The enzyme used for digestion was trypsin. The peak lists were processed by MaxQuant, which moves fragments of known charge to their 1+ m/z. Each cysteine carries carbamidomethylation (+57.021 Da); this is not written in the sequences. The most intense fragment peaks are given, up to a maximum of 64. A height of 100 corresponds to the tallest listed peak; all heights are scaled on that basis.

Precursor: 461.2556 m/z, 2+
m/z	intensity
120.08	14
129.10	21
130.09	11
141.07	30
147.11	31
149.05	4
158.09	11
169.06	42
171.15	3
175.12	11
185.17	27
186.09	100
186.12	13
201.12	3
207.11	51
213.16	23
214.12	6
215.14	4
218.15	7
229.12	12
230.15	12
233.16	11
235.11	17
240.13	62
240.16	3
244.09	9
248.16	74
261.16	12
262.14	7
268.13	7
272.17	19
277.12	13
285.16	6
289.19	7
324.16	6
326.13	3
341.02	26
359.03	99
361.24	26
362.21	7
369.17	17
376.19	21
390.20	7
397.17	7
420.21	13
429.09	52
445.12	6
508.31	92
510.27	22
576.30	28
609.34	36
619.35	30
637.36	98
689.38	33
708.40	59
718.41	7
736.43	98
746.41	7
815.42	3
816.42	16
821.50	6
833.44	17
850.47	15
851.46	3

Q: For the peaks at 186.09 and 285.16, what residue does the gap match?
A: It works out to 99.07, which fits valine (V) (residue mass 99.07).

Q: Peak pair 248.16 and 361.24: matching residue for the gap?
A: The residue mass of leucine or isoleucine (L/I) is 113.08, which matches the gap of 113.08.

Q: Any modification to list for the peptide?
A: No, none to report.

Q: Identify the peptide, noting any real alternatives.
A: ANVEFLTK
ID confidence: secure

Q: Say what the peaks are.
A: 186.09 (b2); 736.43 (y6); 637.36 (y5); 508.31 (y4); 248.16 (y2); 169.06 (b2-NH3); 147.11 (y1); 619.35 (y5-H2O); 361.24 (y3); 376.19 (internal VEF); 129.10 (y1-H2O); 833.44 (y7-NH3); 850.47 (y7); 120.08 (imm F); 277.12 (internal EF); 186.12 (internal NV-CO); 230.15 (y2-H2O); 261.16 (internal FL); 229.12 (internal VE); 233.16 (internal FL-CO); 158.09 (a2); 130.09 (y1-NH3); 268.13 (b3-NH3); 397.17 (b4-NH3); 390.20 (internal EFL); 718.41 (y6-H2O); 362.21 (internal FLT); 285.16 (b3); 214.12 (internal NV); 215.14 (internal LT); 201.12 (internal VE-CO)

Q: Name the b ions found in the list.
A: b2 and b3.